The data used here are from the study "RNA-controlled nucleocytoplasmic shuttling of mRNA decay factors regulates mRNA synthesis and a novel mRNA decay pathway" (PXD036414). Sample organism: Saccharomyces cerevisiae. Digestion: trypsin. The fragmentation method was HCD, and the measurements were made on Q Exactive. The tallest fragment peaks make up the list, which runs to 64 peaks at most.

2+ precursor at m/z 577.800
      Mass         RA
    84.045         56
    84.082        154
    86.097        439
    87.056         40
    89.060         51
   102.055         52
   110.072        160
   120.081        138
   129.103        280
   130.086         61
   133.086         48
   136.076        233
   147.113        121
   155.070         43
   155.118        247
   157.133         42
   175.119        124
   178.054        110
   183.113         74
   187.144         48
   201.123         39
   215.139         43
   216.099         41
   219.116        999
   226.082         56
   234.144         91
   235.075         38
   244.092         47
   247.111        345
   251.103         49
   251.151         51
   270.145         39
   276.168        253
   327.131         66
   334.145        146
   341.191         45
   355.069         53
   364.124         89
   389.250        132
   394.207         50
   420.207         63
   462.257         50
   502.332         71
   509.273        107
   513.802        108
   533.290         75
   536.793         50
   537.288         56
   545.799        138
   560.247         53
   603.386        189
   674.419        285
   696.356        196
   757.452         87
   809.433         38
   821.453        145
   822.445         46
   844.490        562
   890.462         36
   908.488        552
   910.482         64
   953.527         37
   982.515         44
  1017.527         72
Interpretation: M(ox)VSM(ox)ATLITR
Confidence: 0.99
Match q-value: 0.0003
Taxon: Saccharomyces cerevisiae
Peak identities: 175.119 (y1), 276.168 (y2), 389.250 (y3), 502.332 (y4), 603.386 (y5), 674.419 (y6), 821.453 (y7), 908.488 (y8), 247.111 (b2), 334.145 (b3), 757.452 (y7-CH4SO), 844.490 (y8-CH4SO), 183.113 (b2-CH4SO), 270.145 (b3-CH4SO), 219.116 (a2), 545.799 (parent-CH4SO²⁺), 187.144 (int TL-CO), 215.139 (int TL), 235.075 (int SM(ox)), 86.097 (L/I immonium)